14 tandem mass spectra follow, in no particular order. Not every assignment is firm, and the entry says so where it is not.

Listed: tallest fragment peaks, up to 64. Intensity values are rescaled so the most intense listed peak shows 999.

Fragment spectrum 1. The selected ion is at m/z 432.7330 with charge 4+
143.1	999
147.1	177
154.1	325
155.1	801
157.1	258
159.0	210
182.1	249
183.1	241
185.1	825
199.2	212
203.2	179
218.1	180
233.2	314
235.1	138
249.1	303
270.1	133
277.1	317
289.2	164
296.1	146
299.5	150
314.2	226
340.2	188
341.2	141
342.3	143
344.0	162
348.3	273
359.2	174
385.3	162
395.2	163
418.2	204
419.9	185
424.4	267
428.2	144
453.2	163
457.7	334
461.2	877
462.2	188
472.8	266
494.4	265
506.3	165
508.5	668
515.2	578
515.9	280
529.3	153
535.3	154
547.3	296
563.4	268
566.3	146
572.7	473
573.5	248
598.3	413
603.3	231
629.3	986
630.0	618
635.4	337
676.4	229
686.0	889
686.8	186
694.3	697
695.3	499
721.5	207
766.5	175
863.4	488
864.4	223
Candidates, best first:
  QASALIDR[Label:13C(6)15N(4)]PAPHFER[Label:13C(6)15N(4)] 99%
Mods: a heavy SILAC label on R8 and a heavy SILAC label on R15 | Monoisotopic mass: 1726.9018 Da | Error: +0.6 ppm | Precursor neutral mass: 1726.903 Da
Ions assigned: 182.1 -> b2-H2O | 185.1 -> y1 | 270.1 -> b3-NH3 | 296.1 -> y2-H2O | 314.2 -> y2 | 340.2 -> b4-H2O | 348.3 -> y5^2+ | 424.4 -> b8-H2O^2+ | 428.2 -> precursor-H2O^4+ | 453.2 -> b5-H2O | 457.7 -> y11^3+ | 461.2 -> y3 | 462.2 -> y3 isotope | 515.2 -> y8^2+ | 566.3 -> b6-H2O or b11^2+ | 572.7 -> y9^2+ | 598.3 -> y4 | 629.3 -> y10^2+ | 686.0 -> y11^2+ | 695.3 -> y5 | 721.5 -> y12^2+ | 766.5 -> y6 | 863.4 -> y7 | 864.4 -> y7 isotope

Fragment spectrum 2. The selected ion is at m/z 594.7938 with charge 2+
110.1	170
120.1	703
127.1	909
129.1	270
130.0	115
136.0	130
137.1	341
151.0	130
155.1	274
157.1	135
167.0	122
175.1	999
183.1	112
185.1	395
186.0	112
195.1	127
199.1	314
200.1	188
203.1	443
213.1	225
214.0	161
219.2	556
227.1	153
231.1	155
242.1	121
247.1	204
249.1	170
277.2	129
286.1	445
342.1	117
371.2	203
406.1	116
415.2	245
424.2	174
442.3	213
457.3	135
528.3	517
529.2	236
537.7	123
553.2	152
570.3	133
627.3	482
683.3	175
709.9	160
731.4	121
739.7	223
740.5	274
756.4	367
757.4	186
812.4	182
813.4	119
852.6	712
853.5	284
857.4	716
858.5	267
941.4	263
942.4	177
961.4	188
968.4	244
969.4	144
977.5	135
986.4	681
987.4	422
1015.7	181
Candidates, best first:
  AMETEVLETR[Label:13C(6)15N(4)] 99%
Mods: a heavy SILAC label on R10 | Monoisotopic mass: 1187.5732 Da | Error: -0.1 ppm | Precursor neutral mass: 1187.573 Da
Ions assigned: 175.1 -> a2 | 185.1 -> y1 | 203.1 -> b2 | 286.1 -> y2 | 415.2 -> y3 or b4-H2O | 528.3 -> y4 | 529.2 -> y4 isotope | 627.3 -> y5 | 756.4 -> y6 | 757.4 -> y6 isotope | 857.4 -> y7 | 858.5 -> y7 isotope | 968.4 -> y8-H2O | 986.4 -> y8 | 987.4 -> y8 isotope

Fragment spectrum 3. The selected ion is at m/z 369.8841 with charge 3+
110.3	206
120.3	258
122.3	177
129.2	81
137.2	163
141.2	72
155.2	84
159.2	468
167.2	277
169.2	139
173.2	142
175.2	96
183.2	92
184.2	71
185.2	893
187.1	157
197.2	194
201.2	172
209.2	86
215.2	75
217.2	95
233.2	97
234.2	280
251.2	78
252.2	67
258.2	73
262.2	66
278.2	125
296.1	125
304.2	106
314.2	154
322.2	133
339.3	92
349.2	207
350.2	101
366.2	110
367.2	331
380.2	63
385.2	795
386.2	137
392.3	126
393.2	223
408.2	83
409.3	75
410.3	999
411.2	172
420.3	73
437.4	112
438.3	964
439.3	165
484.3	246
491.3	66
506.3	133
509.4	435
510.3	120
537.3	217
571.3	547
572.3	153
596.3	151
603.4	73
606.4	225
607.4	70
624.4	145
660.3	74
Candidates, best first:
  R[Label:13C(6)15N(4)]ISAVSVAER[Label:13C(6)15N(4)] 99%
Mods: a heavy SILAC label on R1 and a heavy SILAC label on R10 | Monoisotopic mass: 1106.6311 Da | Error: -0.6 ppm | Precursor neutral mass: 1106.630 Da
Ions assigned: 185.2 -> y1 | 262.2 -> b2-H2O | 296.1 -> y2-H2O | 314.2 -> y2 | 339.3 -> a3 | 349.2 -> b3-H2O | 367.2 -> b3 | 385.2 -> y3 | 386.2 -> y3 isotope | 410.3 -> a4 | 420.3 -> b4-H2O | 438.3 -> b4 | 439.3 -> b4 isotope | 484.3 -> y4 | 537.3 -> b5 | 571.3 -> y5 | 572.3 -> y5 isotope | 606.4 -> b6-H2O | 624.4 -> b6

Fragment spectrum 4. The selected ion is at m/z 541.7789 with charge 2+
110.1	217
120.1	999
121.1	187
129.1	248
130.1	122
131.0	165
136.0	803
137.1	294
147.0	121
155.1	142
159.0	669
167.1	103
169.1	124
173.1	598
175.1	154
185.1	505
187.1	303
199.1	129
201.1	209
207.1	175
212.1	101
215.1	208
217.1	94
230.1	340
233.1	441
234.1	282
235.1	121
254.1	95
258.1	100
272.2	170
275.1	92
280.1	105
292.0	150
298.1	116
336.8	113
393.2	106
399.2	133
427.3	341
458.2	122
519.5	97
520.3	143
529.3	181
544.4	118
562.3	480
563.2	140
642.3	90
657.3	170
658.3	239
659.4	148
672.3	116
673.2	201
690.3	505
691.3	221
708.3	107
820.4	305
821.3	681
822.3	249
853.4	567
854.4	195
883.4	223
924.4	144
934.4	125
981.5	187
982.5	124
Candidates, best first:
  TGAYQYTIR[Label:13C(6)15N(4)] 99%
Mods: a heavy SILAC label on R9 | Monoisotopic mass: 1081.5432 Da | Error: +0.1 ppm | Precursor neutral mass: 1081.543 Da
Ions assigned: 131.0 -> a2 | 136.0 -> immonium Y | 159.0 -> b2 | 167.1 -> y1-H2O | 185.1 -> y1 | 212.1 -> b3-H2O | 230.1 -> b3 | 280.1 -> y2-H2O | 298.1 -> y2 | 393.2 -> b4 | 399.2 -> y3 | 427.3 -> y6^2+ | 562.3 -> y4 | 563.2 -> y4 isotope | 672.3 -> y5-H2O | 690.3 -> y5 | 691.3 -> y5 isotope | 853.4 -> y6 | 854.4 -> y6 isotope | 924.4 -> y7 | 981.5 -> y8 | 982.5 -> y8 isotope

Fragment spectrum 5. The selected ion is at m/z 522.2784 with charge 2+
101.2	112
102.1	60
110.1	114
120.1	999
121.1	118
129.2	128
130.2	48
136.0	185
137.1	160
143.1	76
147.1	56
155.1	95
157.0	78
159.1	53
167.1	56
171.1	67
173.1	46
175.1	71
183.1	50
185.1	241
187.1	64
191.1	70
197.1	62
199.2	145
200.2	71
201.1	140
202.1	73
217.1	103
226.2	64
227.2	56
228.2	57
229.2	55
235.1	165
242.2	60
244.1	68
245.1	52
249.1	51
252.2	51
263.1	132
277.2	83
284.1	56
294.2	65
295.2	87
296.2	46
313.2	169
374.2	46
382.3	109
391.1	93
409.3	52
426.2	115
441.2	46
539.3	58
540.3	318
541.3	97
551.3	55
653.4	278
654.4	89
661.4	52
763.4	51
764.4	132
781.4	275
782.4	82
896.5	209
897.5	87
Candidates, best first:
  FDQLNIQR[Label:13C(6)15N(4)] 99%
Mods: a heavy SILAC label on R8 | Monoisotopic mass: 1042.5435 Da | Error: -1.2 ppm | Precursor neutral mass: 1042.542 Da
Ions assigned: 167.1 -> y1-H2O | 185.1 -> y1 | 235.1 -> a2 | 263.1 -> b2 | 295.2 -> y2-H2O | 313.2 -> y2 | 374.2 -> b3-NH3 | 391.1 -> b3 | 409.3 -> y3-NH3 | 426.2 -> y3 | 540.3 -> y4 | 541.3 -> y4 isotope | 653.4 -> y5 | 654.4 -> y5 isotope | 763.4 -> y6-H2O | 764.4 -> y6-NH3 | 781.4 -> y6 | 782.4 -> y6 isotope | 896.5 -> y7 | 897.5 -> y7 isotope

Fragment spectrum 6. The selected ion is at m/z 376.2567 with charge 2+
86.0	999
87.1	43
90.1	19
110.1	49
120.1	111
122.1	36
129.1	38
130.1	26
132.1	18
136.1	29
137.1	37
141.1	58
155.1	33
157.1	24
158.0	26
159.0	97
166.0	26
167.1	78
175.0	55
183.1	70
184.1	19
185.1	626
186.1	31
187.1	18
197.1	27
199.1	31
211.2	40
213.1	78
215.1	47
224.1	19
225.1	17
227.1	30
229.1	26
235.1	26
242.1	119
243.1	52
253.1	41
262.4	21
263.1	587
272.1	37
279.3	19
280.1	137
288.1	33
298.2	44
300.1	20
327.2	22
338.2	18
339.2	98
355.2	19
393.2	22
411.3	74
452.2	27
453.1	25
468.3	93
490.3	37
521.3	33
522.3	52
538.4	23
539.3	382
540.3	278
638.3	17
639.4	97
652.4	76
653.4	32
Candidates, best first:
  VLAGILR[Label:13C(6)15N(4)] 98%
Mods: a heavy SILAC label on R7 | Monoisotopic mass: 750.4991 Da | Error: -0.4 ppm | Precursor neutral mass: 750.499 Da
Ions assigned: 86.0 -> immonium L/I | 167.1 -> y1-H2O | 185.1 -> y1 or a2 | 213.1 -> b2 | 280.1 -> y2-H2O | 298.2 -> y2 | 393.2 -> y3-H2O | 411.3 -> y3 | 468.3 -> y4 | 521.3 -> y5-H2O | 522.3 -> y5-NH3 | 539.3 -> y5 | 652.4 -> y6 | 653.4 -> y6 isotope

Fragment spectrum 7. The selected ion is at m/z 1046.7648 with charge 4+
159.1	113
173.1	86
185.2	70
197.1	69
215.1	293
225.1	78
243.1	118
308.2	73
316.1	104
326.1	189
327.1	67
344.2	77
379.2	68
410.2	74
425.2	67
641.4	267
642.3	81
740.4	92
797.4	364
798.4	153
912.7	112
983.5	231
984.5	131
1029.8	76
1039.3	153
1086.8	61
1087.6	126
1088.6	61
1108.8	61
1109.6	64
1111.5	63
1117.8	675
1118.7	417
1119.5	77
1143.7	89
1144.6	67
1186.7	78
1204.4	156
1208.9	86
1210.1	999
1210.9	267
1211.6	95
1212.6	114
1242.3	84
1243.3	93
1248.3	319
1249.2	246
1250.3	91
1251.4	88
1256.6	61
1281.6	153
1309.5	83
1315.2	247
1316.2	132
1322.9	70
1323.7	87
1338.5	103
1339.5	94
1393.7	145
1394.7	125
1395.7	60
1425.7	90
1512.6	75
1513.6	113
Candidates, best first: unidentified
Precursor neutral mass: 4183.030 Da

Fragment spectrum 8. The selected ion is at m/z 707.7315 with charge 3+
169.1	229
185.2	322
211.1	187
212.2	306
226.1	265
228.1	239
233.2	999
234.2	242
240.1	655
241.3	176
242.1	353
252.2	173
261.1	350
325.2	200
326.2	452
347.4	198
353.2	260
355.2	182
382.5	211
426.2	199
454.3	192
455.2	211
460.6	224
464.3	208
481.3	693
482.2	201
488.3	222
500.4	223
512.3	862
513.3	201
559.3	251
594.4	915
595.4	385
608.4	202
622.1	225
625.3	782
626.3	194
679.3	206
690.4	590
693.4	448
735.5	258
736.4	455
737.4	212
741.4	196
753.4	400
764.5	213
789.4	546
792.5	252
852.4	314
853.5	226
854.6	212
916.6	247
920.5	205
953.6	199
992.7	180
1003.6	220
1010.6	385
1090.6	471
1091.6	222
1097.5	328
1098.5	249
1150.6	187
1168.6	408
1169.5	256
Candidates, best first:
  IFPAALQLVASGTVQLGENGK[Label:13C(6)15N(2)] 99%
Mods: a heavy SILAC label on K21 | Monoisotopic mass: 2120.1721 Da | Error: +0.3 ppm | Precursor neutral mass: 2120.173 Da
Ions assigned: 212.2 -> y2 | 228.1 -> y4^2+ | 233.2 -> a2 | 261.1 -> b2 | 326.2 -> y3 | 455.2 -> y4 | 500.4 -> b5 | 512.3 -> y5 | 513.3 -> y5 isotope | 625.3 -> y6 | 626.3 -> y6 isotope | 735.5 -> y7-H2O | 736.4 -> y7-NH3 | 737.4 -> y7-NH3 isotope | 741.4 -> b7 | 753.4 -> y7 | 852.4 -> y8 | 953.6 -> b9 | 1010.6 -> y10 | 1097.5 -> y11 | 1098.5 -> y11 isotope | 1150.6 -> y12-H2O or b12-H2O | 1168.6 -> y12 | 1169.5 -> y12 isotope

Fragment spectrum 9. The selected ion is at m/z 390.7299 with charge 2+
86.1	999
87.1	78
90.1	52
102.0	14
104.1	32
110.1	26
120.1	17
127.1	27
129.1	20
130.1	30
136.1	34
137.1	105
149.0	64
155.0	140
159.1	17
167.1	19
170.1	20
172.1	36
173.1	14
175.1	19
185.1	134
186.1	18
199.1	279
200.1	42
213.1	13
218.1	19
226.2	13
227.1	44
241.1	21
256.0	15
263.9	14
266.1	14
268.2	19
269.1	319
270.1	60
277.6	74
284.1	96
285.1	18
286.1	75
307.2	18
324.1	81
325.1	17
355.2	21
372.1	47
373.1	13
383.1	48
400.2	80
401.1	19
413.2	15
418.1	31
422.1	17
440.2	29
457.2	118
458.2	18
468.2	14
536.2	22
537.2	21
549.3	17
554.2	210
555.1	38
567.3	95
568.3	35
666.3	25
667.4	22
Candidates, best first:
  ILPGNMK[Label:13C(6)15N(2)] 99%
Mods: a heavy SILAC label on K7 | Monoisotopic mass: 779.4455 Da | Error: -0.3 ppm | Precursor neutral mass: 779.445 Da
Ions assigned: 104.1 -> immonium M | 137.1 -> y1-H2O | 155.0 -> y1 | 199.1 -> a2 | 227.1 -> b2 | 269.1 -> y2-NH3 | 277.6 -> y5^2+ | 286.1 -> y2 | 324.1 -> b3 | 383.1 -> y3-NH3 | 400.2 -> y3 | 401.1 -> y3 isotope | 440.2 -> y4-NH3 | 457.2 -> y4 | 458.2 -> y4 isotope | 536.2 -> y5-H2O | 554.2 -> y5 | 555.1 -> y5 isotope

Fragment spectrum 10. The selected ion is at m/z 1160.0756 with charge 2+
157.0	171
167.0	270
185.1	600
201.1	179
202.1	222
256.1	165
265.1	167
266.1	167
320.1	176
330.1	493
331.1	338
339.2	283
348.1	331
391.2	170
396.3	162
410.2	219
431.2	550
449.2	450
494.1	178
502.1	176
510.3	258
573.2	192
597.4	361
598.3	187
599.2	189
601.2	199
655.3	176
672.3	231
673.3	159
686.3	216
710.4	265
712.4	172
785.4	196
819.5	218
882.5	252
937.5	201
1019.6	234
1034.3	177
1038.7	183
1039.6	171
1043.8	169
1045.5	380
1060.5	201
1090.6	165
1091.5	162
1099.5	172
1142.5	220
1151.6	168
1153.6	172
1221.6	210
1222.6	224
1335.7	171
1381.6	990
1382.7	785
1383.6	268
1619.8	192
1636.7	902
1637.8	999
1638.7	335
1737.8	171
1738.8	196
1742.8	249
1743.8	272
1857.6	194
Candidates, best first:
  YAPSYTPSAPMDTNLLSNIQK[Label:13C(6)15N(2)] 99%
Mods: a heavy SILAC label on K21 | Monoisotopic mass: 2318.1344 Da | Error: +1.0 ppm | Precursor neutral mass: 2318.137 Da
Ions assigned: 265.1 -> y2-H2O | 266.1 -> y2-NH3 | 391.2 -> a4 | 396.3 -> y3 | 510.3 -> y4 | 597.4 -> y5 | 598.3 -> y5 isotope | 655.3 -> a6 | 710.4 -> y6 | 937.5 -> y8 | 1038.7 -> y9 | 1153.6 -> y10 | 1381.6 -> y12 | 1619.8 -> y15-NH3 | 1636.7 -> y15 | 1637.8 -> y15 isotope | 1737.8 -> y16 | 1738.8 -> y16 isotope

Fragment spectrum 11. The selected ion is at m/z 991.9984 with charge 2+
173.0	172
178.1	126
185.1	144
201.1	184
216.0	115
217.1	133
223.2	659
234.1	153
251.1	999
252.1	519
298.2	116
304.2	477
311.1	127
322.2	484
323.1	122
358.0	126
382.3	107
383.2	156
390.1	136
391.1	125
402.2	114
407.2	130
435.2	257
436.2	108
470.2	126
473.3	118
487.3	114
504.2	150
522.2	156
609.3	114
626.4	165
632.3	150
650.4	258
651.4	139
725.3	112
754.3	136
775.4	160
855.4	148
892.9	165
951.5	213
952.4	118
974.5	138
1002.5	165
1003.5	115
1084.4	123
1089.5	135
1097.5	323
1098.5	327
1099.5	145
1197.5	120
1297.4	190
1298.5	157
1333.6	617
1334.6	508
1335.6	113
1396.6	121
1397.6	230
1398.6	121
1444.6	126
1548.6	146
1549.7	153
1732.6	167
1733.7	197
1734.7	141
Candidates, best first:
  HLALSQPFSFTQQDMPK[Label:13C(6)15N(2)] 99%
Mods: a heavy SILAC label on K17 | Monoisotopic mass: 1981.9811 Da | Error: +0.6 ppm | Precursor neutral mass: 1981.982 Da
Ions assigned: 223.2 -> a2 | 234.1 -> y2-H2O | 251.1 -> b2 | 304.2 -> b3-H2O | 322.2 -> b3 | 383.2 -> y3 | 407.2 -> a4 | 435.2 -> b4 | 504.2 -> b5-H2O | 522.2 -> b5 | 609.3 -> y5-NH3 | 626.4 -> y5 | 632.3 -> b6-H2O | 650.4 -> b6 | 651.4 -> b6 isotope | 754.3 -> y6 | 855.4 -> y7 | 1002.5 -> y8 | 1003.5 -> y8 isotope | 1089.5 -> y9 | 1333.6 -> y11 | 1334.6 -> y11 isotope | 1548.6 -> y13 | 1549.7 -> y13 isotope

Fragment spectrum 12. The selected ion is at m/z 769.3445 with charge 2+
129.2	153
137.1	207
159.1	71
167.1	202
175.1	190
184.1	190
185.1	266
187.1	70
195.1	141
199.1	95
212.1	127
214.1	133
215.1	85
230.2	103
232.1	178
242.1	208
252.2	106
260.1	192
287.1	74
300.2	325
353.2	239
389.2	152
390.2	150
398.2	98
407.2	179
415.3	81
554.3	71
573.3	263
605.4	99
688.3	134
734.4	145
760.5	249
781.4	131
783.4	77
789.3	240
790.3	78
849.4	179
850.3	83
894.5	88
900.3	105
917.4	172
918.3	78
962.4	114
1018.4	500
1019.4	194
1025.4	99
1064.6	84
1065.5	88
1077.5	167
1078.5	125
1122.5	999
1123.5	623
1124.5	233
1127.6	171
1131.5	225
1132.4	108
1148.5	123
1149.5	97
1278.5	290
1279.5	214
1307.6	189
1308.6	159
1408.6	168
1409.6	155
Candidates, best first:
  QMFLTQTDTGDDR[Label:13C(6)15N(4)] 99%
Mods: a heavy SILAC label on R13 | Monoisotopic mass: 1536.6754 Da | Error: -0.6 ppm | Precursor neutral mass: 1536.674 Da
Ions assigned: 167.1 -> y1-H2O | 185.1 -> y1 | 232.1 -> a2 | 242.1 -> b2-H2O | 260.1 -> b2 | 300.2 -> y2 | 389.2 -> b3-H2O | 398.2 -> y3-NH3 | 407.2 -> b3 | 415.3 -> y3 | 573.3 -> y5 | 688.3 -> y6 | 760.5 -> precursor-H2O^2+ | 789.3 -> y7 | 790.3 -> y7 isotope | 900.3 -> y8-NH3 | 917.4 -> y8 | 918.3 -> y8 isotope | 1018.4 -> y9 | 1019.4 -> y9 isotope | 1131.5 -> y10 | 1132.4 -> y10 isotope | 1278.5 -> y11 | 1279.5 -> y11 isotope | 1409.6 -> y12

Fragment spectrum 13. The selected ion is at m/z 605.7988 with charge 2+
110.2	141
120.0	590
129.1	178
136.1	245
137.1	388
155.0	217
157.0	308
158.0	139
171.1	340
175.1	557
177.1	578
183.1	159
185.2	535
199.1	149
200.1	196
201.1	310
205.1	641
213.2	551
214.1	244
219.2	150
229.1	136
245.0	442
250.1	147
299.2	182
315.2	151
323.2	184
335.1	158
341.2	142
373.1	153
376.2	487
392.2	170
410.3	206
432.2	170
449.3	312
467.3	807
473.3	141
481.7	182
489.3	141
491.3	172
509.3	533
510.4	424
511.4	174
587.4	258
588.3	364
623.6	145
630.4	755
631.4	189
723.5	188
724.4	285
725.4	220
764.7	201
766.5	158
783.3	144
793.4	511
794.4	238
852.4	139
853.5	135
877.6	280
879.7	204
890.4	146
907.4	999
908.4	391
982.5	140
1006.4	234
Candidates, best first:
  GFVNYYGPQR[Label:13C(6)15N(4)] 99%
Mods: a heavy SILAC label on R10 | Monoisotopic mass: 1209.5806 Da | Error: +2.0 ppm | Precursor neutral mass: 1209.583 Da
Ions assigned: 120.0 -> immonium F | 136.1 -> immonium Y | 177.1 -> a2 | 185.2 -> y1 | 205.1 -> b2 | 392.2 -> y3-H2O | 410.3 -> y3 | 449.3 -> y4-H2O | 467.3 -> y4 | 630.4 -> y5 | 631.4 -> y5 isotope | 783.3 -> b7-H2O | 793.4 -> y6 | 794.4 -> y6 isotope | 890.4 -> y7-NH3 | 907.4 -> y7 | 908.4 -> y7 isotope | 1006.4 -> y8

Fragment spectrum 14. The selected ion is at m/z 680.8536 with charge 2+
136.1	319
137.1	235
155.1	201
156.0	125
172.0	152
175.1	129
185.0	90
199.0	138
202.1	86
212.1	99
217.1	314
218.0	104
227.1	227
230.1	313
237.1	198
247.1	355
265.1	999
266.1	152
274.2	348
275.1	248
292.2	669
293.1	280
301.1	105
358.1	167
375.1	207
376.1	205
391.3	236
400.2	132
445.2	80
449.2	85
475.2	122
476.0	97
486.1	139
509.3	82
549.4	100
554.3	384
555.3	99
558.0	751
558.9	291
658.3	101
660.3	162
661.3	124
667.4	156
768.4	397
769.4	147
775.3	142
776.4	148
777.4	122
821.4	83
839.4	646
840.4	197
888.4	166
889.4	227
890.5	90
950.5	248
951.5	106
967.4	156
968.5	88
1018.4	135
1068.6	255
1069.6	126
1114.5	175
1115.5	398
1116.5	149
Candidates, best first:
  EYTQATIYVHK[Label:13C(6)15N(2)] 99%
Mods: a heavy SILAC label on K11 | Monoisotopic mass: 1359.6914 Da | Error: +0.9 ppm | Precursor neutral mass: 1359.693 Da
Ions assigned: 136.1 -> immonium Y | 155.1 -> y1 | 265.1 -> a2 | 274.2 -> y2-H2O | 292.2 -> y2 | 293.1 -> b2 | 391.3 -> y3 | 554.3 -> y4 | 555.3 -> y4 isotope | 667.4 -> y5 | 768.4 -> y6 | 769.4 -> y6 isotope | 839.4 -> y7 | 840.4 -> y7 isotope | 950.5 -> y8-NH3 | 951.5 -> y8-NH3 isotope | 967.4 -> y8 | 968.5 -> y8 isotope | 1068.6 -> y9

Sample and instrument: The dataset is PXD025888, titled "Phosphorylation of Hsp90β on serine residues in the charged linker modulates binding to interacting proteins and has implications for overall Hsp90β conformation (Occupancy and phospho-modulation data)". The sample was taken from Homo sapiens. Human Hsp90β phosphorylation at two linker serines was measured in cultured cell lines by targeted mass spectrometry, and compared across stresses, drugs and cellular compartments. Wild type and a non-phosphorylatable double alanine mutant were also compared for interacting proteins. The mass spectrometer used for acquisition was Orbitrap Fusion. MS2 resolution: low (0.5 m/z tolerance).